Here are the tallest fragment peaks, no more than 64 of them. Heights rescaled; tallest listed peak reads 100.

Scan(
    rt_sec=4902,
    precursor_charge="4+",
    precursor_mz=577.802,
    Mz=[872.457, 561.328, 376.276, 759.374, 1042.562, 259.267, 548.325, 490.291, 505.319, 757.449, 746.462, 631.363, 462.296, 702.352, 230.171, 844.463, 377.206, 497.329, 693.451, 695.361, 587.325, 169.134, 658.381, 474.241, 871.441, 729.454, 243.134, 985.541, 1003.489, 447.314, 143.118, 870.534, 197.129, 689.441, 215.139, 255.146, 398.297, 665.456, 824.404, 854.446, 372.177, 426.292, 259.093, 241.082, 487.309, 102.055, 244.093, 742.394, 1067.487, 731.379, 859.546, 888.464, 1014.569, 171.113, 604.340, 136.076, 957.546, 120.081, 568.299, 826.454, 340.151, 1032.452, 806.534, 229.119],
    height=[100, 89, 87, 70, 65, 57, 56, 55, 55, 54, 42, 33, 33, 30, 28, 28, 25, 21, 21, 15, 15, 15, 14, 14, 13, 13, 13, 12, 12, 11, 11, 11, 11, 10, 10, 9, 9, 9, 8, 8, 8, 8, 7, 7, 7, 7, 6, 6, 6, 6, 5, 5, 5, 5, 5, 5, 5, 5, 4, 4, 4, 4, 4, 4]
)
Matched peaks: imm. E 102.055, tag ion 230.171, internal LEE 372.177, y1 376.276, b1 377.206, b2-CH4SO 426.292, a2 462.296, b2 490.291, b3-CH4SO 497.329, y3 548.325, b3 561.328, internal PVLEE 568.299, y4-CH4SO 631.363, b4 658.381, b5-CH4SO 693.451, y4 695.361, a5 729.454, b5 757.449, b6-CH4SO 806.534, y5 824.404, b6 870.534, y6-CH4SO 888.464, y7-CH4SO 1003.489, y7 1067.487
Interpretation: (tmt)-M(ox)IAPVLEELDQEM(ox)GDK(tmt), 0.99
PTMs: a TMT 6/10/11-plex tag on the N-terminus, oxidation on M1, oxidation on M13 and a TMT 6/10/11-plex tag on K16 | Formula: C93[13C]8H168N20[15N]2O34S2 | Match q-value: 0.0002 | Source protein: Thioredoxin (trxA, P14949) | Measured neutral mass: 2307.179 Da | Order taken from the database: E7-L9, D10-Q11, G14-D15

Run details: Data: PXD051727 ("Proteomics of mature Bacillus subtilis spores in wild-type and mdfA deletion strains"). The biological source of the sample is Bacillus subtilis PY79. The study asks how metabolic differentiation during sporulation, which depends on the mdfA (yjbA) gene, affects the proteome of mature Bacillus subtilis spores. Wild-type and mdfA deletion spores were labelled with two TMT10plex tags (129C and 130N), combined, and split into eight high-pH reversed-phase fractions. Sample conditions: strain: PY79; material: mature spores; extract: high pH reversed-phase peptide fraction; fraction: 2. Proteins were subjected to digestion with trypsin. Instrument for these spectra: Orbitrap Fusion.